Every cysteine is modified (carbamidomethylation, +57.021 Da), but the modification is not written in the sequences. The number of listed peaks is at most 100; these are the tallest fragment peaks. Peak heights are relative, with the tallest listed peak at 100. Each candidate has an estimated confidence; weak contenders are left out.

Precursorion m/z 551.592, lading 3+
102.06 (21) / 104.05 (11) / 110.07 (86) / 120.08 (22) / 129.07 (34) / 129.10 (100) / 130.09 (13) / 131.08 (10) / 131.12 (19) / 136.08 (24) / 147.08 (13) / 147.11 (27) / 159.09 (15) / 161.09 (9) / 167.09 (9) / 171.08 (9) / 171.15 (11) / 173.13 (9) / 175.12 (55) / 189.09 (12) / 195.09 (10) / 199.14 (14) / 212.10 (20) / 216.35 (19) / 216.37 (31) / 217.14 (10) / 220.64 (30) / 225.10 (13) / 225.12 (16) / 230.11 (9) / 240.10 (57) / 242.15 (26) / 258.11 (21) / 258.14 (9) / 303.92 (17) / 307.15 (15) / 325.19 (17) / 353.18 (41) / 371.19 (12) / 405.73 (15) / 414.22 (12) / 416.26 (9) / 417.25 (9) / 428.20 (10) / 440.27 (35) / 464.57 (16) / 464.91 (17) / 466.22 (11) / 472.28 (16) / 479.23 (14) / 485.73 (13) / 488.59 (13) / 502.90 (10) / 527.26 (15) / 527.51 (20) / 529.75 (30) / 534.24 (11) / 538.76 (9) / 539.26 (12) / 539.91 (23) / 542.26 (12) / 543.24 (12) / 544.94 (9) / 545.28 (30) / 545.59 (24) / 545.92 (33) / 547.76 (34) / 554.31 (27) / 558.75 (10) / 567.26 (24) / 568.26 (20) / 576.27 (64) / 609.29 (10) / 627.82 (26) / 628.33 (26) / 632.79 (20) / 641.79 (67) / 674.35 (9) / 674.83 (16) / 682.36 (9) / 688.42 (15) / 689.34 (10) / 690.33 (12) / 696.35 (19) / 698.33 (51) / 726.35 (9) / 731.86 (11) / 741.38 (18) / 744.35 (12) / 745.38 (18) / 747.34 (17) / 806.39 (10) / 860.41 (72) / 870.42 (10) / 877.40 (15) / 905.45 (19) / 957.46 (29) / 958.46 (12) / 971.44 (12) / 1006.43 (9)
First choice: EQLMGHSEWDHKR (firm)
Modifications: none
Formula: C70H105N23O22S
Monoisotopic mass: 1651.7525 Da
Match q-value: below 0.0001
Taxon: Mus musculus
Neutral mass: 1651.754 Da
Stretches of unproven order: E1-Q2, W9-D10, H11-K12
Labelled peaks:
| m/z | ion |
|---|---|
| 110.07 | imm(H) |
| 641.79 | y10++ |
| 576.27 | y9++ |
| 240.10 | b2-H2O+ |
| 175.12 | y1+ |
| 698.33 | y11++ |
| 353.18 | b3-H2O+ |
| 440.27 | y3+ |
| 547.76 | y8++ |
| 545.92 | precursor-NH3+++ |
| 220.64 | y3++ |
| 957.46 | y7+ |
| 545.59 | precursor-H2O+++ |
| 567.26 | y9-H2O++ |
| 102.06 | a1+ |
| 258.11 | b2+ |
| 632.79 | y10-H2O++ |
| 741.38 | y5+ |
| 159.09 | imm(W) |
| 479.23 | y7++ |
| 371.19 | b3+ |
| 539.26 | y8-H2O++ isotope |
| 104.05 | imm(M) |
| 689.34 | y11-H2O++ |
| 870.42 | y6+ |
| 230.11 | a2+ |
| 538.76 | y8-H2O++ |

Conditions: Biological source: Mus musculus. Conditions of this sample: genotype: wild type; health: healthy. The digesting enzyme was trypsin. Setup: Q Exactive HF-X, HCD.